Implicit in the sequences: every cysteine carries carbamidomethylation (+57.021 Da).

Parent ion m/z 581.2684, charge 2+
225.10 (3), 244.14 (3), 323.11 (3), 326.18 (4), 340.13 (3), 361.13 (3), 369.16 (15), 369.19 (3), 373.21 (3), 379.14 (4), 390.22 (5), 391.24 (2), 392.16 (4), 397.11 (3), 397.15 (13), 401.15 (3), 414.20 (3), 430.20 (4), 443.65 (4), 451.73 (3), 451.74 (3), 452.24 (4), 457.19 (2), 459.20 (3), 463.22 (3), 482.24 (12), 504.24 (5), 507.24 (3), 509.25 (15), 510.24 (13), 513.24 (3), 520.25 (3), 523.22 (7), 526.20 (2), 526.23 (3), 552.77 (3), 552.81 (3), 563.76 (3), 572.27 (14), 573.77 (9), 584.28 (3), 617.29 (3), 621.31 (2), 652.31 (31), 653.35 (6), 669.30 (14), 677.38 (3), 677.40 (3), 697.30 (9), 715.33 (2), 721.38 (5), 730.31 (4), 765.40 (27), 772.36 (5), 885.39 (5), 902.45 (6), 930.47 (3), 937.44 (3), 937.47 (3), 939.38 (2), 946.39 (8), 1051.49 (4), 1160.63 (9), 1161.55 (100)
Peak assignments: 244.14 y2-H2O, 340.13 internal SDH, 379.14 b4-H2O, 390.22 y3, 397.15 b4, 451.73 y7++, 482.24 a5, 509.25 y8++, 510.24 b5, 552.77 y9++, 572.27 precursor-H2O++, 652.31 y5, 765.40 y6, 902.45 y7, 1161.55 precursor
Matches:
1. GSDHLFDQSR (confident)
PTMs: none
Calculated monoisotopic mass: 1160.5210 Da
Precursor mass error: +1.0 ppm
Measured neutral mass: 1160.522 Da
Stretches of unproven order: F6-D7, Q8-R10

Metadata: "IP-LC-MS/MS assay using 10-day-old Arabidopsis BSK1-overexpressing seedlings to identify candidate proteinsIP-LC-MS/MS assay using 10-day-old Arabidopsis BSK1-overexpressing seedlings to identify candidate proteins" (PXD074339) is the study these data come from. The analysed material came from Arabidopsis thaliana. The sample: material: seedlings; time: 10 days; extract: anti-GFP immunoprecipitation. Proteins were proteolysed with trypsin. Instrument: timsTOF Pro; fragmentation: CID.